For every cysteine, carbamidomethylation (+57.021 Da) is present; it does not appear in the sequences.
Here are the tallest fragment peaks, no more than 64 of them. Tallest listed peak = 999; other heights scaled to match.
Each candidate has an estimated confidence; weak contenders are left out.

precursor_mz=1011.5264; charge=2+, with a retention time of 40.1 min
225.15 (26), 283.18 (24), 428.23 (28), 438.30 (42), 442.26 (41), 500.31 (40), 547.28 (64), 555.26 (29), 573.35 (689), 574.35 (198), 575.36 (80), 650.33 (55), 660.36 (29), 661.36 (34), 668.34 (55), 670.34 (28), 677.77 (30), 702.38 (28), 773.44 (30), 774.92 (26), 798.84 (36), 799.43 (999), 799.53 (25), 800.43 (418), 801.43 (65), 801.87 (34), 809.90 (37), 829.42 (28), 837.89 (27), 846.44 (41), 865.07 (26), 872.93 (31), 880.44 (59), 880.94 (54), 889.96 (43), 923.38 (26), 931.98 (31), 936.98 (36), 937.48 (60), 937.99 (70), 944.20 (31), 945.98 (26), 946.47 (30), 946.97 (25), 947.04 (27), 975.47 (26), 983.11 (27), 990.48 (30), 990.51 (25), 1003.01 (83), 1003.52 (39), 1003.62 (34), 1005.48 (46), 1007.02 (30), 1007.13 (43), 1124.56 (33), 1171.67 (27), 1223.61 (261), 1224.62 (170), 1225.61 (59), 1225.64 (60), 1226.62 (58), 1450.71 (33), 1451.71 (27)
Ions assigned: 573.35: y6, 702.38: y7 +E, 799.43: y8 +P, 547.28: b6, 660.36: b7 +I, 773.44: b8 +I, 1124.56: b11 +DHV, 1223.61: b12 +V, 555.26: y6-H2O, 574.35: y6 M+1, 1224.62: b12 M+1
Leading candidate: VGGTTMIIDHVVPEPGSSLL
Estimated probability: 0.90
Modifications: none
Calculated monoisotopic mass: 2021.0503 Da
Precursor error: -6.0 ppm
Intensity explained: 51%
Bonds covered: 7 of 19
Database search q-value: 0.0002
From protein: Dihydropyrimidinase-related protein 1 (CRMP1, Q14194)
Position in protein: 98-117
Neutral mass: 2021.038 Da
Order not shown by the fragments: V1-M6, D9-V11, P15-L20

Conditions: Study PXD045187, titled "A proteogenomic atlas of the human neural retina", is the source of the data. The sample material stems from Homo sapiens. Retina homogenised, reduced/alkylated, in-solution digestion with trypsin, chymotrypsin or LysC+AspN; Evosep One C18 (30 samples/day), timsTOF Pro 2, positive mode dda-PASEF. The sample: material: neural retina; clinical group: healthy (no visual impairment). Cleaved with chymotrypsin. MS used: timsTOF Pro 2. Fragment tolerance: 0.5 m/z.